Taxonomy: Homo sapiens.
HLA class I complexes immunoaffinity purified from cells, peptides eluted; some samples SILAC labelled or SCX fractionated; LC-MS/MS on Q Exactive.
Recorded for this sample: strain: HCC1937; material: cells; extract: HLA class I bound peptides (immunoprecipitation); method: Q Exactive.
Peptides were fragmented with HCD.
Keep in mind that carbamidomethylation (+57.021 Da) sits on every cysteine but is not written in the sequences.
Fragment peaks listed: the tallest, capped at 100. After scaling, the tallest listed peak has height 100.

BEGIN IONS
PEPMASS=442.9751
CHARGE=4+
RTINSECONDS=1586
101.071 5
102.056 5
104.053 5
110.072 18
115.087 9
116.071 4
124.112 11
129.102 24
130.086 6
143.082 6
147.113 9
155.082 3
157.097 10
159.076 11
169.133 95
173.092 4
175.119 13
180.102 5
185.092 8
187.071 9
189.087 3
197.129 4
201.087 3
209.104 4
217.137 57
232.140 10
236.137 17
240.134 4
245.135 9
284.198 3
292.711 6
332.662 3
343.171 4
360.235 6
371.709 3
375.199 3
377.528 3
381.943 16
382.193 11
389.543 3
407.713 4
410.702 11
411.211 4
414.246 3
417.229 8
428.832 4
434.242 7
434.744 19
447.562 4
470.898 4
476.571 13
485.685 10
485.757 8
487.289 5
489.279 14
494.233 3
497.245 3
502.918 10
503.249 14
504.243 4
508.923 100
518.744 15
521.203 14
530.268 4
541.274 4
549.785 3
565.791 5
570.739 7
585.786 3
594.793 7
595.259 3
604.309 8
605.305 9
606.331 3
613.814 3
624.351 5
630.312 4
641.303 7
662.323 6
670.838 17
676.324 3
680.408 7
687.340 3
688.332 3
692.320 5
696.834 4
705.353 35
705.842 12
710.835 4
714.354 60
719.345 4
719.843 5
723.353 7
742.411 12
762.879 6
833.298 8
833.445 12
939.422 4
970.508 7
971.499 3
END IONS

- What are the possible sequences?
  LMPSNQQHKTDEKGR, very high, 99%

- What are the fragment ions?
  101.071 immonium Q; 102.056 immonium E; 104.053 immonium M; 110.072 immonium H; 157.097 PS-CO internal; 175.119 y1; 185.092 PS internal; 217.137 a2; 232.140 y2; 236.137 y4-H2O²⁺; 245.135 b2; 360.235 y3; 381.943 y13⁴⁺; 382.193 y13⁴⁺ M+1; 411.211 b4-H2O; 417.229 y7²⁺; 447.562 y11³⁺; 476.571 y12³⁺; 485.757 y8²⁺; 489.279 y4; 508.923 y13³⁺; 541.274 y9-NH3²⁺; 549.785 y9²⁺; 604.309 y5; 605.305 y10-NH3²⁺; 613.814 y10²⁺; 662.323 y11-NH3²⁺; 670.838 y11²⁺; 687.340 y6-H2O; 688.332 y6-NH3; 705.353 y6; 705.842 y12-NH3²⁺; 714.354 y12²⁺; 762.879 y13²⁺; 833.445 y7; 970.508 y8